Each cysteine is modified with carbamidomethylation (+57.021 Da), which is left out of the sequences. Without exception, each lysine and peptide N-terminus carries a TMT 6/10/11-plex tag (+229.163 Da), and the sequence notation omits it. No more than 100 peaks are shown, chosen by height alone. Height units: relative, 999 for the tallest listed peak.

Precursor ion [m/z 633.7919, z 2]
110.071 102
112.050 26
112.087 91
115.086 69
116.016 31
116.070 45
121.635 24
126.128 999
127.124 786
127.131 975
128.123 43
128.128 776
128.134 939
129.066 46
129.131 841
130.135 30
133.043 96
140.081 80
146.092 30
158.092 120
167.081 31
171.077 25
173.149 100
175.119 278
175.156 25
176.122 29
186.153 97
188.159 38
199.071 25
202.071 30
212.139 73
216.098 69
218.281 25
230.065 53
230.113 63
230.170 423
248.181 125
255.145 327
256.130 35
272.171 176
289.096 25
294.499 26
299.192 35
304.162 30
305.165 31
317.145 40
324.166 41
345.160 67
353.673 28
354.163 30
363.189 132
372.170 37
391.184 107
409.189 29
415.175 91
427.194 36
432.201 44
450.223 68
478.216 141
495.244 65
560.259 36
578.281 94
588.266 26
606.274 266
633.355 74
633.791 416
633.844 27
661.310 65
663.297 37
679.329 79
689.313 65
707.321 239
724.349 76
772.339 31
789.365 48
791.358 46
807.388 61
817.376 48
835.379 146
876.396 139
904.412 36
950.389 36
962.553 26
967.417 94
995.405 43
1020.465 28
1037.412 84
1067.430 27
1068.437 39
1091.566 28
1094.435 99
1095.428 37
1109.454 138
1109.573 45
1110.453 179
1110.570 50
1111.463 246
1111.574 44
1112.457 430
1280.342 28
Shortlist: none found
Neutral mass: 1265.569 Da

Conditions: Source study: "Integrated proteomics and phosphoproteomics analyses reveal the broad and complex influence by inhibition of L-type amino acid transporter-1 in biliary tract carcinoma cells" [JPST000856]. This one is from Homo sapiens. Experimental condition: strain: HuCCT1; material: biliary tract cancer cells; extract: whole proteome. Digestion enzyme: trypsin. The peptides were measured on Q Exactive.